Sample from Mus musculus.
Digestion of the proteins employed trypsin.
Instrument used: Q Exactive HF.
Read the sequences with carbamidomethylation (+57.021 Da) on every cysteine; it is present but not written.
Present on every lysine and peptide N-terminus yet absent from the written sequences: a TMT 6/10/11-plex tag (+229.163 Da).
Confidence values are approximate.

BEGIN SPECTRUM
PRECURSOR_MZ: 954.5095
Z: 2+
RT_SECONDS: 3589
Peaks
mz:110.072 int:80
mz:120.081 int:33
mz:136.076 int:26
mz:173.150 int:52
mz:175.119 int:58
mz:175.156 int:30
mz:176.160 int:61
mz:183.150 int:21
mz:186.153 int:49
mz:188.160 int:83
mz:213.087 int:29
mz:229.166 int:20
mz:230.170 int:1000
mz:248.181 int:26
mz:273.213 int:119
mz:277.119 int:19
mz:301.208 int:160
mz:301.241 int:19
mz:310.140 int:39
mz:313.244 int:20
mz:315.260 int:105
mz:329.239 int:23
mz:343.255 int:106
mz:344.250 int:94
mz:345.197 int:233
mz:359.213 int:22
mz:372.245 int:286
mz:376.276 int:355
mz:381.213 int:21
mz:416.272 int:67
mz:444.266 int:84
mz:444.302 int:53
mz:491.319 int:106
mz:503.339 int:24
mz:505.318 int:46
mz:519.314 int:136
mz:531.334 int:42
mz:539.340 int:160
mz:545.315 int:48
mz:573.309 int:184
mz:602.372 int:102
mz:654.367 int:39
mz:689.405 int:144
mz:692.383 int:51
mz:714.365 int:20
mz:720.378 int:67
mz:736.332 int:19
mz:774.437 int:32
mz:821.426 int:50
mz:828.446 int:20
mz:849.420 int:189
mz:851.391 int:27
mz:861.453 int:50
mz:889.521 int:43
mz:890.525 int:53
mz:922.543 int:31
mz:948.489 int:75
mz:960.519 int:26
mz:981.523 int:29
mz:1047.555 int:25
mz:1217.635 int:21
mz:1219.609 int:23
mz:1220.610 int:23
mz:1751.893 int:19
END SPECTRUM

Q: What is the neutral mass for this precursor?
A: 1907.004 Da. Working: subtract the proton mass 1.00728 from the m/z, then multiply by 2.

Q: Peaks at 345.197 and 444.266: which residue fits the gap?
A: Gap 99.069: valine (V), residue mass 99.068.

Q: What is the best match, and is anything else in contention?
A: DVEFEVVGDSPEK (prob. 99%)

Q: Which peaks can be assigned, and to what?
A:
| m/z | ion |
|---|---|
| 230.170 | intact tag |
| 376.276 | y1 |
| 345.197 | b1 |
| 849.420 | b5 |
| 573.309 | b3 |
| 689.405 | y4 |
| 602.372 | y3 |
| 444.266 | b2 |
| 948.489 | b6 |
| 720.378 | b4 |
| 416.272 | a2 |
| 692.383 | a4 |
| 861.453 | y6 |
| 821.426 | a5 |
| 545.315 | a3 |
| 505.318 | y2 |
| 120.081 | imm. F |
| 960.519 | y7 |
| 1047.555 | b7 |
| 1220.610 | b9 13C |
| 1219.609 | b9 |

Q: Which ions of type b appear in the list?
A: b1, b2, b3, b4, b5, b6, b7 and b9.

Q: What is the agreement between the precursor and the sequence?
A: The calculated value is m/z 954.5038, and the resulting error is +6.0 ppm.

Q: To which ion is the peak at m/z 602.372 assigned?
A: Peak m/z 602.372 -> y3: the last 3 residues (PEK), charge 1+.

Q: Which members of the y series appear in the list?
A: y1, y2, y3, y4, y6 and y7.